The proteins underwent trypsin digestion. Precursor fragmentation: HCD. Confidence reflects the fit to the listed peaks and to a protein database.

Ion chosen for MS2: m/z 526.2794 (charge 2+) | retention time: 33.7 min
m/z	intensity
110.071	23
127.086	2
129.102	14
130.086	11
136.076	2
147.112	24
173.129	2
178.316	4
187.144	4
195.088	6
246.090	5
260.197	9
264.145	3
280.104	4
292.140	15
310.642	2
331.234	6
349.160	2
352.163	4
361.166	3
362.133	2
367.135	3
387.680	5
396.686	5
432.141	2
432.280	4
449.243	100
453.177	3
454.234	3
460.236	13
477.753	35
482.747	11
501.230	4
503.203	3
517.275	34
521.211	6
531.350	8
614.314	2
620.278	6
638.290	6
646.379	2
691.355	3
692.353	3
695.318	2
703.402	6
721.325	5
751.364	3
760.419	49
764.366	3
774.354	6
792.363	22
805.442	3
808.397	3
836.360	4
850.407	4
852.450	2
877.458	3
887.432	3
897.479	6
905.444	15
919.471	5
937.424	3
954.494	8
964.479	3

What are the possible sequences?
1) PGHGGDVTALK - 0.99

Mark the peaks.
mz,ion
110.071,immonium H
127.086,a2
129.102,y1-H2O
130.086,y1-NH3
147.112,y1
195.088,internal-GH
260.197,y2
264.145,a3
292.140,b3
310.642,b7²⁺
331.234,y3
349.160,b4
352.163,b8-H2O²⁺
361.166,b8²⁺
367.135,internal-HGGD
387.680,b9-H2O²⁺
396.686,b9²⁺
432.280,y4
449.243,y9²⁺
477.753,y10²⁺
503.203,b6-H2O
517.275,prec-H2O²⁺
521.211,b6
531.350,y5
620.278,b7
646.379,y6
703.402,y7
721.325,b8
760.419,y8
764.366,a9
774.354,b9-H2O
792.363,b9
887.432,b10-H2O
897.479,y9
905.444,b10
954.494,y10